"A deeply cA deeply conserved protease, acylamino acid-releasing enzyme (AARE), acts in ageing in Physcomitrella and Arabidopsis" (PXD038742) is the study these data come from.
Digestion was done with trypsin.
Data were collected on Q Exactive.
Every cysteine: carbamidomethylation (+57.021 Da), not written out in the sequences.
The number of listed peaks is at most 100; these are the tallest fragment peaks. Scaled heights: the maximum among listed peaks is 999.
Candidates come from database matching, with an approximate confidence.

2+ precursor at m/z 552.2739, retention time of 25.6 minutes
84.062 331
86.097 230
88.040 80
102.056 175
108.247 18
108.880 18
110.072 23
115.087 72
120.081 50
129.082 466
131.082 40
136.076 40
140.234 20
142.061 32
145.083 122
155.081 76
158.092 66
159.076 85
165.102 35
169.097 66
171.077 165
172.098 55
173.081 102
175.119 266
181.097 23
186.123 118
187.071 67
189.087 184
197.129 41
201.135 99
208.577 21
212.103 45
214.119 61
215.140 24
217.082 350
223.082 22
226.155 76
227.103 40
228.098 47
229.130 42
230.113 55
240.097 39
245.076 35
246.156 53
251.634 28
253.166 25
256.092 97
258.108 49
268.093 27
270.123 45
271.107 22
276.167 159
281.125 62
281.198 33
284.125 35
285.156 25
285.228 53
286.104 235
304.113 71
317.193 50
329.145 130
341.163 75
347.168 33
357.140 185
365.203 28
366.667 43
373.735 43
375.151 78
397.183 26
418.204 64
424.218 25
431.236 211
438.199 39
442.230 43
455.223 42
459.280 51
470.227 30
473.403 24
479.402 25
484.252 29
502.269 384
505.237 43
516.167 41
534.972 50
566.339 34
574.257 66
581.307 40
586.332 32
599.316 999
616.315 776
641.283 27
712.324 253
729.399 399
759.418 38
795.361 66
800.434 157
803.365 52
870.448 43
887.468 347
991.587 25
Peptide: TDSALNANAAR, secure
Calculated mass: 1102.5367 Da
Precursor error: -3.1 ppm
Intensity explained: 43%
Cleavages seen: 9 of 10
From protein: CR-type domain-containing protein (LOC112290664, A0A2K1JL20)
Residues: 100-110
Observed mass: 1102.533 Da
Order not fixed by the main ion series: T1-D2
Ion assignments: immonium L/I = 86.097 | immonium D = 88.040 | int(SA-CO) = 131.082 | y1-NH3 = 158.092 | int(SA) = 159.076 | y1 = 175.119 | a2 = 189.087 | b2 = 217.082 | y2-NH3 = 229.130 | y2 = 246.156 | b3-H2O = 286.104 | b3 = 304.113 | y3 = 317.193 | b4-H2O = 357.140 | y7²⁺ = 365.203 | b4 = 375.151 | y4 = 431.236 | b5-H2O = 470.227 | y5 = 502.269 | y6 = 616.315 | y7 = 729.399 | y8 = 800.434 | y9-NH3 = 870.448 | y9 = 887.468